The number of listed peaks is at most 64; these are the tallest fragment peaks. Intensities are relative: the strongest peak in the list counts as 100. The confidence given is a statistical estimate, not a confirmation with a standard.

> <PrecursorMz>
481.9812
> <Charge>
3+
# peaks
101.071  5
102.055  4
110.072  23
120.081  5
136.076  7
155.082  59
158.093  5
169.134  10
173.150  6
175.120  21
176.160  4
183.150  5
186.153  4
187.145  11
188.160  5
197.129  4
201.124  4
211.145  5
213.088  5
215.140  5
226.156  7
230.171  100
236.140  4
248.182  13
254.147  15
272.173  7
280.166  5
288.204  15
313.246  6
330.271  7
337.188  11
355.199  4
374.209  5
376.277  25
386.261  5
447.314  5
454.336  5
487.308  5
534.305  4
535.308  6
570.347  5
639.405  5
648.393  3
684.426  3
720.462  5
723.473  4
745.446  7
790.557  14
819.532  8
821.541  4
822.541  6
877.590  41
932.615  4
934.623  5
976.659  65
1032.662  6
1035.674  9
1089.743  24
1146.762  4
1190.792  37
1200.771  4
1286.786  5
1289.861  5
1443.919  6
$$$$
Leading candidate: GPVTIVSGK(tmt)K(tmt), probability 99%
PTMs: a TMT 6/10/11-plex tag on K9 and a TMT 6/10/11-plex tag on K10
Formula: C60[13C]8H120N14[15N]2O17
Monoisotopic mass: 1442.9226 Da
Precursor error: -0.6 ppm
Intensity explained: 61%
Protein match: Ribosome biogenesis protein BMS1 homolog (BMS1, Q14692)
Protein positions: 116-125
Protein's organism: Homo sapiens
Observed mass: 1442.922 Da
Residues whose order the peaks leave open: G1-P2, G8-K9
Fragment matches:
- 376.28: y1
- 790.56: y3
- 877.59: y4
- 976.66: y5
- 1089.74: y6
- 1190.79: y7
- 1289.86: y8
- 155.08: b2
- 254.15: b3
- 355.20: b4
- 236.14: b3-H2O
- 337.19: b4-H2O
- 226.16: a3
- 169.13: int(PV-CO)
- 187.15: int(TI-CO)
- 197.13: int(PV)
- 201.12: int(VT)
- 215.14: int(TI)
- 230.17: tag ion

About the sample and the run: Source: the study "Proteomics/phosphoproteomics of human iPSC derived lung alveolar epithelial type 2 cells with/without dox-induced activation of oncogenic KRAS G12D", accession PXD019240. organism=Homo sapiens. Experimental condition: strain: iPSC line with NKX2-1 GFP and SFTPC tdTomato reporters; material: iPSC-derived alveolar epithelial type 2 cells; genotype: doxycycline-inducible KRAS G12D in AAVS1; extract: whole proteome; tmt mix: doxycycline vs vehicle. Proteolytic enzyme: trypsin. Note that the instrument was Q Exactive HF-X. Note that fragments of known charge are reported as if singly charged.